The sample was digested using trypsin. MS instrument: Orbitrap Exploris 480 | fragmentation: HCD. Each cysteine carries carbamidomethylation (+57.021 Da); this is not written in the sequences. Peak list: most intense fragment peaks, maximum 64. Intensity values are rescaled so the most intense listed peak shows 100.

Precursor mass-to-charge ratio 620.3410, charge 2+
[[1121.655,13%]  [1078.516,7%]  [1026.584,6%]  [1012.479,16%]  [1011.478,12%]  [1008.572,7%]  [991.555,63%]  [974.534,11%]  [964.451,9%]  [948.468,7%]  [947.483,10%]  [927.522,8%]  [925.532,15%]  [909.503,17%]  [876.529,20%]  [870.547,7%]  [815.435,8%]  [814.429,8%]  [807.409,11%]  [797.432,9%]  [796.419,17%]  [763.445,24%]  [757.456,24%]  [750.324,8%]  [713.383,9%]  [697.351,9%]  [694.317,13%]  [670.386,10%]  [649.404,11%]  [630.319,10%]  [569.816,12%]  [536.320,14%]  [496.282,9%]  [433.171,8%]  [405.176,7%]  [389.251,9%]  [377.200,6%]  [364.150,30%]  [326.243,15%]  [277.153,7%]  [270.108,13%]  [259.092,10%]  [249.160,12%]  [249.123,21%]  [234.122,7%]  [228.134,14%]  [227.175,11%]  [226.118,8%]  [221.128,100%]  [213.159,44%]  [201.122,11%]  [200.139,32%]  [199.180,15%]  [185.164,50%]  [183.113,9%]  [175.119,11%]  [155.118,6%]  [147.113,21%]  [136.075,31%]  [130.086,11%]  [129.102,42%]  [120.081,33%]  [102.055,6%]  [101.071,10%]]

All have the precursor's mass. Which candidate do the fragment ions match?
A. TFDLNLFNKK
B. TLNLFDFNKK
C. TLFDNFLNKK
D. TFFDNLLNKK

It's A: TFDLNLFNKK. Looking at matched b and y ions, we get 11 for A, 4 for B, 5 for C and 6 for D.

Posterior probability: 99%
Fragment matches:
ion	m/z
imm. F	120.081
y1-H2O	129.102
y1-NH3	130.086
y1	147.113
a2	221.128
b2	249.123
b3	364.150
y3	389.251
y8 2+	496.282
y4	536.320
y9 2+	569.816
y5	649.404
y6	763.445
y7	876.529
y8-NH3	974.534
y8	991.555